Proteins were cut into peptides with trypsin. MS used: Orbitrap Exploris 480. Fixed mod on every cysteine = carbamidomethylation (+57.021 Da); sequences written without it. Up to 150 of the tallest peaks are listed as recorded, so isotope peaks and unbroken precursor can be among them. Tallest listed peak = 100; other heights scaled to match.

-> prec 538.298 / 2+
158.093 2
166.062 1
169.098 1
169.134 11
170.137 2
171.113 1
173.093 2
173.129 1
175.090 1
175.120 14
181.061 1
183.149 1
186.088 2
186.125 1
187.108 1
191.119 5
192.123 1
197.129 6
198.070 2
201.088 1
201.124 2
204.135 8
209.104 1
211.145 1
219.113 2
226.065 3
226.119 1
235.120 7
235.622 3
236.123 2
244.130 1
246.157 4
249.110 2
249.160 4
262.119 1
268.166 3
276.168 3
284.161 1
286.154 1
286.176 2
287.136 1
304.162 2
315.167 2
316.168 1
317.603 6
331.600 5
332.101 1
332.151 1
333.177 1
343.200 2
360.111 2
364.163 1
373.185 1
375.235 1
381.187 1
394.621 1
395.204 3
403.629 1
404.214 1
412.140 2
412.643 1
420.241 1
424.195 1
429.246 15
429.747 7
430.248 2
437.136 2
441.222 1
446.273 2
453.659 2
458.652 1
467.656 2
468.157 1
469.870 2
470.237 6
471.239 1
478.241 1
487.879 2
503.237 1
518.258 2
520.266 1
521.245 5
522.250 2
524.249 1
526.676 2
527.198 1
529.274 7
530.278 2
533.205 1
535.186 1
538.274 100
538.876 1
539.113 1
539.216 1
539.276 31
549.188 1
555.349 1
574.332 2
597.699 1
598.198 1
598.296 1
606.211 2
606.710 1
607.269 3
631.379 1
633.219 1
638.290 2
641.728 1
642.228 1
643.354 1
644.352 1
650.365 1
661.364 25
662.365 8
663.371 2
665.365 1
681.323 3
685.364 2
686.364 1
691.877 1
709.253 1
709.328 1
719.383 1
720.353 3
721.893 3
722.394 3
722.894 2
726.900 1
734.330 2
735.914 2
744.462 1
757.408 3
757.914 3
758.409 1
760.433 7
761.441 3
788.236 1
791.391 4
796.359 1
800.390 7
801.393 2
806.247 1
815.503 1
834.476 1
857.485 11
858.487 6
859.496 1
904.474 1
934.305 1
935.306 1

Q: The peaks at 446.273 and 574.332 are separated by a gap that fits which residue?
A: The gap amounts to 128.059; the matching residue is glutamine (Q) at residue mass 128.059.

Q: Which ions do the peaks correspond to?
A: y1-NH3 (158.093), y1 (175.120), a2 (191.119), a2 M+1 (192.123), b2 (219.113), APV internal (268.166), y2 (276.168), PVS internal (284.161), SQA internal (287.136), VSQ internal (315.167), y3 (375.235), y8-H2O^2+ (420.241), y8^2+ (429.246), y8^2+ M+1 (429.747), y8^2+ M+2 (430.248), y4 (446.273), y5 (574.332), y6-H2O (643.354), y6-H2O M+1 (644.352), y6 (661.364), y6 M+1 (662.365), y6 M+2 (663.371), y7 (760.433), y7 M+1 (761.441), y8 (857.485), y8 M+1 (858.487), y8 M+2 (859.496)

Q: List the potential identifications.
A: FAPVSQAVTR (very strong, 99%)

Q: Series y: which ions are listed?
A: y1, y2, y3, y4, y5, y6, y7 and y8.

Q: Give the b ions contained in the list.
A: b2.